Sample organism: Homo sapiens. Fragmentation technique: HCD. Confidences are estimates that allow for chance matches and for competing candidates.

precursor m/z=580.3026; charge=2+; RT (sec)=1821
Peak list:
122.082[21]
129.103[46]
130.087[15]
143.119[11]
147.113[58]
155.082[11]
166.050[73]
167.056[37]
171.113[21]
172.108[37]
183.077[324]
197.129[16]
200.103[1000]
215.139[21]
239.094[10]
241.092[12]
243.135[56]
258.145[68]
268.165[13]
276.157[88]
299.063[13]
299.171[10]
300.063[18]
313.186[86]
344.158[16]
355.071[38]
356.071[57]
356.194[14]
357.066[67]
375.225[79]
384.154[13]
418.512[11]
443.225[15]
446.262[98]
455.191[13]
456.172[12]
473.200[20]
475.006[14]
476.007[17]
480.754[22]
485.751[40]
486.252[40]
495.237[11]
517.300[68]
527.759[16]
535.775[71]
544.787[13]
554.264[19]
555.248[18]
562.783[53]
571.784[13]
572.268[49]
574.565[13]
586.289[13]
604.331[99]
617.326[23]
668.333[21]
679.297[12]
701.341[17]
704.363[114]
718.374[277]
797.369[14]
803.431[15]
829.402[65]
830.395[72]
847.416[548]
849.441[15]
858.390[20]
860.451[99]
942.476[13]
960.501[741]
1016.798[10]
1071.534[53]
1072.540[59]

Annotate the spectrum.
| m/z | ion |
|---|---|
| 129.103 | y1-H2O |
| 130.087 | y1-NH3 |
| 143.119 | int AV-CO |
| 147.113 | y1 |
| 171.113 | int AV |
| 172.108 | a2 |
| 183.077 | b2-NH3 |
| 200.103 | b2 |
| 215.139 | int IE-CO |
| 243.135 | int IE |
| 258.145 | y2-H2O |
| 276.157 | y2 |
| 313.186 | b3 |
| 344.158 | int NSAA |
| 375.225 | y3 |
| 446.262 | y4 |
| 480.754 | y9 2+ |
| 517.300 | y5 |
| 535.775 | y10-H2O 2+ |
| 544.787 | y10 2+ |
| 571.784 | parent-NH3 2+ |
| 604.331 | y6 |
| 701.341 | y7-NH3 |
| 718.374 | y7 |
| 829.402 | y8-H2O |
| 830.395 | y8-NH3 |
| 847.416 | y8 |
| 960.501 | y9 |
| 1071.534 | y10-NH3 |
| 1072.540 | y10-NH3 isotope |

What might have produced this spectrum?
AQIENSAAVQ(deam)K (confident, 99%)